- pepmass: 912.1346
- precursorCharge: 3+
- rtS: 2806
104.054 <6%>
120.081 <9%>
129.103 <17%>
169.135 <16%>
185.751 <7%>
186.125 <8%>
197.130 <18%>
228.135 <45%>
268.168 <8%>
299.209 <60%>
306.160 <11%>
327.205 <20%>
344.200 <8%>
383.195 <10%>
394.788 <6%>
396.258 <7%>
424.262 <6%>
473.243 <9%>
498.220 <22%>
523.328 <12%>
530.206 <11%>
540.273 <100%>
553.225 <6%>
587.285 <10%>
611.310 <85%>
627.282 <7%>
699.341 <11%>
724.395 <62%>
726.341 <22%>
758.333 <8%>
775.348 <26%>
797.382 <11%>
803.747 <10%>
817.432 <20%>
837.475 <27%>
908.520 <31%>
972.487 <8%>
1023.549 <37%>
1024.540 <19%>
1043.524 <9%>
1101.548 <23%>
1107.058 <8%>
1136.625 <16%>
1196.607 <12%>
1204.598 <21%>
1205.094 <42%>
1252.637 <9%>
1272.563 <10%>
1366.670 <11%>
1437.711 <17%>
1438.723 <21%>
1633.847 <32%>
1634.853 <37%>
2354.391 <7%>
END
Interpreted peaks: 306.16 (y2 +MR), 540.27 (y4 +PH), 611.31 (y5 +A), 724.40 (y6 +L), 837.48 (y7 +L), 908.52 (y8 +A), 1023.55 (y9 +D), 1136.63 (y10 +L), 1366.67 (y12 +DD), 1437.71 (y13 +A), 1633.85 (y15 +PV), 817.43 (y15²⁺), 1204.60 (y22²⁺), 228.14 (b3 +IGG), 327.21 (b4 +V), 424.26 (b5 +P), 523.33 (b6 +V), 1101.55 (b11), 299.21 (a4), 169.14 (int(VP-CO)), 197.13 (int(VP)), 268.17 (int(PVA)), 344.20 (int(PVF)), 383.20 (int(PVAD)), 473.24 (int(PVFE)), 498.22 (int(PVADD)), 587.29 (int(PVFEN)), 104.05 (immonium M), 120.08 (immonium F), 1205.09 (y22²⁺+i), 1438.72 (y13+i), 1634.85 (y15+i)
Candidates:
1. IGGVPVFENGMPVADDLDALLAPHMR	almost certain
Mass error: +7.4 ppm
Share of listed intensity explained: 78%
Protein: Arginine biosynthesis bifunctional protein ArgJ (argJ, A0A4P6HY75)
Observed mass: 2733.382 Da

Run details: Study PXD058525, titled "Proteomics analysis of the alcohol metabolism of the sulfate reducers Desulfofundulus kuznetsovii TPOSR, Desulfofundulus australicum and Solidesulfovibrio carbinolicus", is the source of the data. Sample conditions: material: cells; genotype: wild type; treatment: electron donor: ethanol; dose: 20 mM; medium: sulfate basal medium with cobalt and vitamin B12; time: mid-exponential phase. Proteins were proteolysed with trypsin. Tandem mass spectra were obtained on Orbitrap Exploris 480 by means of HCD fragmentation.